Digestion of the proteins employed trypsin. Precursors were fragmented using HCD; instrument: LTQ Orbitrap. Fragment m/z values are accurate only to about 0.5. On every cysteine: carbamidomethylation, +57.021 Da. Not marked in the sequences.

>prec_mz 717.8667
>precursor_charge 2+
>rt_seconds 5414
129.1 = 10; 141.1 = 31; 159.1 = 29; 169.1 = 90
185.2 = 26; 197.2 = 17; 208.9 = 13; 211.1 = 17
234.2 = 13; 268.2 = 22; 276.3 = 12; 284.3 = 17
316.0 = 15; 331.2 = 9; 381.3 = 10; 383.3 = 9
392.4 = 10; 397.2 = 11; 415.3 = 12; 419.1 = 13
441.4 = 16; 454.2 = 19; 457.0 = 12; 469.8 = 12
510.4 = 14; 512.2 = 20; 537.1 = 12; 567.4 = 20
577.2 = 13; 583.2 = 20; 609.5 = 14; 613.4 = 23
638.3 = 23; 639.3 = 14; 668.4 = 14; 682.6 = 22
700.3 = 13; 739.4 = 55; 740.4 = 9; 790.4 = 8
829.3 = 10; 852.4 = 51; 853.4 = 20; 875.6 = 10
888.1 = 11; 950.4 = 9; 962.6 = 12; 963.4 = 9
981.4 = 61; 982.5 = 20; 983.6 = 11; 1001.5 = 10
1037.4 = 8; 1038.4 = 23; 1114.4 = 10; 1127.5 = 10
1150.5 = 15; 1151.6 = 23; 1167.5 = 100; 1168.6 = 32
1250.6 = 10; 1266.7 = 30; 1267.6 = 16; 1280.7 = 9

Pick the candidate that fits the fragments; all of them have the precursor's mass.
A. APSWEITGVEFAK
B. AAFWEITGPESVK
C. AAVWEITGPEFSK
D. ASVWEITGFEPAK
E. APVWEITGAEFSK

E
b and y ion matches: 3 for A, 2 for B, 5 for C, 3 for D and 14 for E.

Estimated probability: 0.99
Peak labels: 1167.5 y(10)+, 169.1 b(2)+, 981.4 y(9)+, 739.4 y(7)+, 852.4 y(8)+, 1168.6 y(10)+ iso1, 141.1 a(2)+, 1266.7 y(11)+, 159.1 imm. W, 638.3 y(6)+, 682.6 y(12)++, 268.2 b(3)+, 853.4 y(8)+ iso1, 982.5 y(9)+ iso1, 583.2 b(5)+, 454.2 b(4)+, 1267.6 y(11)+ iso1, 1150.5 y(10)-NH3+, 668.4 a(6)+, 234.2 y(2)+, 129.1 y(1)-H2O+, 381.3 y(3)+, 740.4 y(7)+ iso1